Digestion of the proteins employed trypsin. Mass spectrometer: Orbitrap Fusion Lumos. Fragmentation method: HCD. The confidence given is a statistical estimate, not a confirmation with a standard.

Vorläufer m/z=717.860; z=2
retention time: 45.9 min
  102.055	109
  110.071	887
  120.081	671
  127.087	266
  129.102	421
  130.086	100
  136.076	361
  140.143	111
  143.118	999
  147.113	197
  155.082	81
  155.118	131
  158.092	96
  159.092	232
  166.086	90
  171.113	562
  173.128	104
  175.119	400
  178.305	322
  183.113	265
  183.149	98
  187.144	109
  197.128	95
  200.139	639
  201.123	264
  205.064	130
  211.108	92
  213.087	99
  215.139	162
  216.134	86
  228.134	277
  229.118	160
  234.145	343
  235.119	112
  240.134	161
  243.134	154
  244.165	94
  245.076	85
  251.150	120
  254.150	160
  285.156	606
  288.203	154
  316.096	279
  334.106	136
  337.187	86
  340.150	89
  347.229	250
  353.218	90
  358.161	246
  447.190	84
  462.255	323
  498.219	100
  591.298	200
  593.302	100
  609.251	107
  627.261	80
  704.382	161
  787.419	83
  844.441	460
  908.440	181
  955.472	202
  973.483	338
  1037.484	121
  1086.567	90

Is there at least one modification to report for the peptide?
Yes (oxidation on M7).

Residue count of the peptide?
13 residues in total.

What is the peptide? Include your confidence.
- GLNIEGM[+15.9949]LEDLSK (0.99)

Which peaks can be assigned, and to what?
143.118: a2, 285.156: b3, 171.113: b2, 844.441: y8-64, 129.102: y1-18, 234.145: y2, 973.483: y9-64, 462.255: y4, 316.096: int. EGM[+15.9949]-18, 347.229: y3, 358.161: int. LED, 591.298: y5, 147.113: y1, 908.440: y8, 704.382: y6, 334.106: int. EGM[+15.9949], 1037.484: y9, 102.055: immonium E, 130.086: y1-17, 1086.567: y10-64, 340.150: int. LED-18, 216.134: y2-18, 447.190: int. IEGM[+15.9949], 787.419: y7-64

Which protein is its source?
Aspartate aminotransferase (O3P69_008632, A0AAW0SMC7), residues 162 to 174.

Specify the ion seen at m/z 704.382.
The peak at m/z 704.382 belongs to y6, i.e. the last 6 residues (LEDLSK), charge 1+.